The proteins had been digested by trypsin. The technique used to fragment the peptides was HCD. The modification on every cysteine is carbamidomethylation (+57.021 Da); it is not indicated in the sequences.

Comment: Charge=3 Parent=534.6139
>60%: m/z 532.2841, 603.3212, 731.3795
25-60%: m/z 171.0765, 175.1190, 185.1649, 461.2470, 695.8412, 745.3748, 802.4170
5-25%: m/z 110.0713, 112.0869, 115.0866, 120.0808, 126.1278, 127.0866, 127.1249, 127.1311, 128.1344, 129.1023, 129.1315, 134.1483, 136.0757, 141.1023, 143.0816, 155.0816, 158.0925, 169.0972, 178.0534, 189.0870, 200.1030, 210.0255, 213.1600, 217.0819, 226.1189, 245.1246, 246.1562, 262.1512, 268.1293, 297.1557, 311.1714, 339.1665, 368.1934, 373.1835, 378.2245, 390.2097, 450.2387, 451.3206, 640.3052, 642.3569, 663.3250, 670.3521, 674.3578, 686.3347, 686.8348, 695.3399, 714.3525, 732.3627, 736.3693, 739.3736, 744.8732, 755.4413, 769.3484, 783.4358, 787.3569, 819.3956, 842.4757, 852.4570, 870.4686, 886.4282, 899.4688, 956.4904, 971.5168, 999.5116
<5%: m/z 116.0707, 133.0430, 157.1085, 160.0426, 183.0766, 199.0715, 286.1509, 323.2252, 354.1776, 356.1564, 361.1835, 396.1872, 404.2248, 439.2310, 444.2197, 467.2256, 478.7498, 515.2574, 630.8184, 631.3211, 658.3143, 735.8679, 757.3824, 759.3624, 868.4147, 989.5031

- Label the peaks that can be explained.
  - 112.0869: Imm-R-NH3
- 115.0866: internal AA-CO
- 143.0816: internal AA
- 157.1085: y1-H2O
- 158.0925: y1-NH3
- 175.1190: y1
- 185.1649: a2
- 189.0870: internal SE-CO
- 199.0715: internal SE-H2O
- 200.1030: internal AQ
- 213.1600: b2
- 217.0819: internal SE
- 245.1246: y2-NH3
- 262.1512: y2
- 286.1509: internal ER
- 373.1835: y3-NH3
- 390.2097: y3
- 444.2197: y4-NH3
- 461.2470: y4
- 515.2574: y5-NH3
- 532.2841: y5
- 603.3212: y6
- 630.8184: y12^2
- 631.3211: y12^2 iso1
- 642.3569: a6
- 670.3521: b6
- 686.3347: y13-H2O^2
- 686.8348: y13-H2O^2 iso1
- 695.3399: y13^2
- 695.8412: y13^2 iso1
- 732.3627: y7
- 735.8679: y14-H2O^2
- 736.3693: y14-H2O^2 iso1
- 744.8732: y14^2
- 745.3748: y14^2 iso1
- 755.4413: a7
- 783.4358: b7
- 819.3956: y8
- 842.4757: a8
- 852.4570: b8-H2O
- 870.4686: b8
- 971.5168: a9
- 989.5031: y10
- 999.5116: b9

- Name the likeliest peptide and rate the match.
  {"IVERDGLSEAAAQSR": 0.99}

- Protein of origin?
  Bifunctional coenzyme A synthase (Coasy, Q9DBL7, Mus musculus), residues 499 to 513.

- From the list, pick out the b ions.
  b2, b6, b7, b8 and b9.